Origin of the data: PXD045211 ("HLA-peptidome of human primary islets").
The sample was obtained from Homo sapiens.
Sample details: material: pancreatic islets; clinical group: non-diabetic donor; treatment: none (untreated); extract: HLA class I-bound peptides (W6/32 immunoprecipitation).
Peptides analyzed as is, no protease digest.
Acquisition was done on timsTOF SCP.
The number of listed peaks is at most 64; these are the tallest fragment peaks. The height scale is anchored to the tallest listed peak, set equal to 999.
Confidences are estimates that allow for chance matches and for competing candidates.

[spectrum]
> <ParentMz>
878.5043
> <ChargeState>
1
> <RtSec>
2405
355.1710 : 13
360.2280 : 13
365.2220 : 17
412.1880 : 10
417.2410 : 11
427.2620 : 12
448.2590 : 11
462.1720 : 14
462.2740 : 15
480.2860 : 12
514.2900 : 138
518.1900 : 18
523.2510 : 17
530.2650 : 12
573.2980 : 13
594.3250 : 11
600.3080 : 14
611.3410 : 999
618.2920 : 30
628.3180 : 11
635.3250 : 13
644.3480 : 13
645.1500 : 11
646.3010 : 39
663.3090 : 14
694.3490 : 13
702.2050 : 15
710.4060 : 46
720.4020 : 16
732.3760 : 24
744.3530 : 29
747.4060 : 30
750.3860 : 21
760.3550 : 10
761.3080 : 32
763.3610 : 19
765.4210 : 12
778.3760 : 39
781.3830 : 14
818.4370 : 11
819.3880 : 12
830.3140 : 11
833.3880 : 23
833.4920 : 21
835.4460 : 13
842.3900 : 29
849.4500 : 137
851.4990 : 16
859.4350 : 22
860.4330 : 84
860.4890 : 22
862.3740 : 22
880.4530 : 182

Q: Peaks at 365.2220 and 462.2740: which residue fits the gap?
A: The separation is 97.0520, consistent with proline (P) at residue mass 97.0528.

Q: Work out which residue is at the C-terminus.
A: Leucine or isoleucine (L/I)

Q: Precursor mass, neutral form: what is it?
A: 877.497 Da [(m/z − 1.00728) × 1].

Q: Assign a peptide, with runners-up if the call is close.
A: APVPPPTSL
Match probability: 0.98

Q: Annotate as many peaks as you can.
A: 365.2220 b4+; 417.2410 y4+; 462.2740 b5+; 514.2900 y5+; 611.3410 y6+; 710.4060 y7+; 747.4060 b8+; 860.4890 p-H2O+

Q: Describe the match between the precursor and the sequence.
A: Calculated m/z: 878.4982; error: +6.9 ppm.

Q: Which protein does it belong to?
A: Alpha-mannosidase 2C1 (MAN2C1, Q9NTJ4), residues 660 to 668.

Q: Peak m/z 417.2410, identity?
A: Peak m/z 417.2410 -> y4+: the last 4 residues (PTSL), charge 1+.

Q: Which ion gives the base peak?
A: That peak, m/z 611.3410, is y6+: the last 6 residues (PPPTSL), charge 1+.